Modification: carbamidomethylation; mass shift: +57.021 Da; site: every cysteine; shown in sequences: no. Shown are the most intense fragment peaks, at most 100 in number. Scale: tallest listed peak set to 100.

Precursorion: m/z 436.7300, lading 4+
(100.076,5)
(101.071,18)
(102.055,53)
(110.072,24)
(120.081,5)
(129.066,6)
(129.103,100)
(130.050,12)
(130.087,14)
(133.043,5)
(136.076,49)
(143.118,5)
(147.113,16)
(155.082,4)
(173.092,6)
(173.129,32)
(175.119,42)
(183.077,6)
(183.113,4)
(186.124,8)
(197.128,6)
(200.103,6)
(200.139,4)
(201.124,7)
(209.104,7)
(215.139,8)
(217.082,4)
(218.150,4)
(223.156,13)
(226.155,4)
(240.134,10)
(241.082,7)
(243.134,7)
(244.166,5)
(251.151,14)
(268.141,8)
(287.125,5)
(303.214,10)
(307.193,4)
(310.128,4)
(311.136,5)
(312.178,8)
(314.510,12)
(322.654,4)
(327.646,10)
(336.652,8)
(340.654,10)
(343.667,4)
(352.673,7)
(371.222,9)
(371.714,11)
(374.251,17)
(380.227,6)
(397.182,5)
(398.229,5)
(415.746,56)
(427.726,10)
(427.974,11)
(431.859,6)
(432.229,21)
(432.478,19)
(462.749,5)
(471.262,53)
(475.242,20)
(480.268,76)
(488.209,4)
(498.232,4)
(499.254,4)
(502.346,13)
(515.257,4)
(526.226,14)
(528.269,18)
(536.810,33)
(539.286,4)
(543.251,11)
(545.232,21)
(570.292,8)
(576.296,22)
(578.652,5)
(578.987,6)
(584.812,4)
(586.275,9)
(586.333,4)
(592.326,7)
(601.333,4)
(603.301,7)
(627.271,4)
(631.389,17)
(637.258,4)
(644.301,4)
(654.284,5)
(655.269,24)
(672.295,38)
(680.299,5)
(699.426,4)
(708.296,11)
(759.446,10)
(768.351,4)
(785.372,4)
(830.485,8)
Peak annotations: {"175.119": "y1", "303.214": "y2", "374.251": "y3", "502.346": "y4", "631.389": "y5", "759.446": "y6", "380.227": "y6++", "830.485": "y7", "415.746": "y7++", "480.268": "y8++", "536.810": "y9++", "601.333": "y10++", "539.286": "y13+++", "543.251": "b4", "672.295": "b5", "336.652": "b5++", "307.193": "y5-H2O++", "371.222": "y6-H2O++", "371.714": "y6-NH3++", "471.262": "y8-H2O++", "592.326": "y10-H2O++", "268.141": "b2-NH3", "397.182": "b3-NH3", "526.226": "b4-NH3", "654.284": "b5-H2O", "655.269": "b5-NH3", "327.646": "b5-H2O++", "768.351": "b6-NH3", "101.071": "a1", "515.257": "a4", "644.301": "a5", "432.229": "prec-H2O++++", "432.478": "prec-NH3++++", "200.103": "int AQ", "200.139": "int KA", "215.139": "int EI-CO", "243.134": "int EI", "102.055": "Imm-E"}
Plausible peptides:
- QREEEIEAQEKAKR (prob. 99%)
PTMs: none; Molecular formula: C71H122N24O27; Calculated monoisotopic mass: 1742.8911 Da; Matched intensity: 50%; Taxon: Homo sapiens; Observed mass: 1742.891 Da; Order not fixed by the main ion series: R2-E4

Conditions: Organism(s): Homo sapiens. Enzyme used for proteolysis: trypsin. Method used for fragmentation: HCD.